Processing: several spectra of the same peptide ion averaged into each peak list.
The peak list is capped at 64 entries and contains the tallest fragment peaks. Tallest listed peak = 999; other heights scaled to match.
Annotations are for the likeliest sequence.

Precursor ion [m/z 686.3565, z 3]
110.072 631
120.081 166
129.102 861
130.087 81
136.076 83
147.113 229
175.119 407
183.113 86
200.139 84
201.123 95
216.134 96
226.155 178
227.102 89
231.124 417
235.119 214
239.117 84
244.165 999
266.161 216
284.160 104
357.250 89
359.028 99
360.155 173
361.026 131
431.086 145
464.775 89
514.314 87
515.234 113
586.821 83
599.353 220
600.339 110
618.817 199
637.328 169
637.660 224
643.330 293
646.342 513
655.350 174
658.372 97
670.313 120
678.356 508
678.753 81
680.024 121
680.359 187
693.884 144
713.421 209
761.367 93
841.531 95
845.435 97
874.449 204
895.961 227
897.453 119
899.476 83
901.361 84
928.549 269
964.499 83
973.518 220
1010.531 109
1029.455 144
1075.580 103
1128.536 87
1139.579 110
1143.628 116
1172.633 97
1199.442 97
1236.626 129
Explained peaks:
* 244.165 = y2
* 129.102 = y1-H2O
* 110.072 = imm H
* 147.113 = y1
* 266.161 = b2
* 680.359 = prec-H2O+++
* 226.155 = y2-H2O
* 360.155 = int. PFD
* 637.328 = y11-NH3++
* 120.081 = imm F
* 1029.455 = b9
* 670.313 = b6
* 1143.628 = y10
* 515.234 = b9++
* 357.250 = y3
* 1128.536 = b10
* 130.087 = y1-NH3
Rank 1: KHTSDTPFDVSKLN(+0.98)ELPK (strong, 90%)
Matched intensity: 38% | Order not shown by the fragments: K1-H2, T3-T6, P7-F8, S11-E15

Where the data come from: Sample: Escherichia coli. Spectra were acquired by HCD fragmentation.